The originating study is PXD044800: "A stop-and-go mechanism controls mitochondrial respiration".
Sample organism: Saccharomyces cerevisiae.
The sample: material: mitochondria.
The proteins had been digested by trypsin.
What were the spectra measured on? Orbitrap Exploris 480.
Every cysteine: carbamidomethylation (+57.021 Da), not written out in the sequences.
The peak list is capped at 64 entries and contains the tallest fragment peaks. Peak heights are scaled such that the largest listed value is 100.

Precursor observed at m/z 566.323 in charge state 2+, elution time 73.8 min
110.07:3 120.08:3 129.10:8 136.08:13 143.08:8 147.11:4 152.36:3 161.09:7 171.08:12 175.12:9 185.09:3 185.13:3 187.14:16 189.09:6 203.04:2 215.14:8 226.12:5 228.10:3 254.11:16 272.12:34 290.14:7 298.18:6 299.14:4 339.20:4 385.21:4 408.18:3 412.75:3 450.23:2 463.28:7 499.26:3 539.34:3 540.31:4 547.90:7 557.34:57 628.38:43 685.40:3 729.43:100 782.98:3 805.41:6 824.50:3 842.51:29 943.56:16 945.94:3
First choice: STTLTAPTLAR
P(correct): 99%
Modified residues: none | Chemical formula: C48H86N14O17 | Share of listed intensity explained: 76% | Bonds covered: 6 of 10 | Protein match: Mitochondrial translation factor ATP22 (ATP22, P50273) | Protein positions: 415-425
Fragment assignments: y1 175.12, y5 557.34, y6 628.38, y7 729.43, y8 842.51, y9 943.56, b2 189.09, b3 290.14, y5-H2O 539.34, y5-NH3 540.31, y8-H2O 824.50, y9-H2O^2 463.28, b2-H2O 171.08, b3-H2O 272.12, b4-H2O 385.21, a2 161.09, LA internal 185.13, TL-CO internal 187.14, TL internal 215.14